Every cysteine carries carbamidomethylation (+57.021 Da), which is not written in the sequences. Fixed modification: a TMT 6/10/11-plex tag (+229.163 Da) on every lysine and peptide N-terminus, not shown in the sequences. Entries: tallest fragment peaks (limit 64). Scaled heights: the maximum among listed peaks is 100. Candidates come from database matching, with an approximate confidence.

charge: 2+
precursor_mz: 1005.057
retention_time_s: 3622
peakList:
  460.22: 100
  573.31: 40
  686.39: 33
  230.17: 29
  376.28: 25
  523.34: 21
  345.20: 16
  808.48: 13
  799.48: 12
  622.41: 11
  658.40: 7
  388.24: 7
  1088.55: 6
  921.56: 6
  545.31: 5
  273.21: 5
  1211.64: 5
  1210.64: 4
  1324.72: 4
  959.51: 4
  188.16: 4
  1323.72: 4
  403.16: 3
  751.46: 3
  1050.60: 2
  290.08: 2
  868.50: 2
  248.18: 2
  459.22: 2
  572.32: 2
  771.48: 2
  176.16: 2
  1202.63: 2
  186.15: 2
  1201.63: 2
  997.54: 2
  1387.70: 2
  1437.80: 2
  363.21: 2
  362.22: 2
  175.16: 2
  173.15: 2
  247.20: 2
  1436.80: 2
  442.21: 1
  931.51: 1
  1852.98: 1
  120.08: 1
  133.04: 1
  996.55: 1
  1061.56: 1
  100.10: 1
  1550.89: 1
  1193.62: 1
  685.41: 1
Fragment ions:
b2 460.22
b3 573.31
b4 686.39
whole tag 230.17
y1 376.28
y2 523.34
b1 345.20
y5 808.48
b5 799.48
y3 622.41
a4 658.40
b7 1088.55
y6 921.56
a3 545.31
y8 isotope 1211.64
y8 1210.64
y9 isotope 1324.72
b6 959.51
y9 1323.72
int(ICE) 403.16
y4 751.46
y7 1050.60
int(CE) 290.08
a5 771.48
b8 isotope 1202.63
b8 1201.63
b10 1387.70
y10 isotope 1437.80
y10 1436.80
b2-H2O 442.21
a6 931.51
immonium F 120.08
immonium C(cam) 133.04
prec-NH3^2 996.55
First choice: DDIIICEIGEVFK (confidence 0.99)
Chemical formula: C85[13C]8H151N17[15N]2O27S
Calculated monoisotopic mass: 2008.0957 Da
Share of listed intensity explained: 89%
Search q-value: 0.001
Stretches of unproven order: none

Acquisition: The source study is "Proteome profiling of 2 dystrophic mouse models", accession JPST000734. Sample species: Mus musculus. The sample: strain: C57BL/6 background; material: tibialis anterior muscle; health: mixed: healthy and Duchenne muscular dystrophy models; multiplexed genotypes: wild type, mdx, mdx52 (3 mice each); fraction: IEF fraction 09. Protein cleavage by trypsin. For these measurements the instrument was Q Exactive and fragmentation was done by HCD.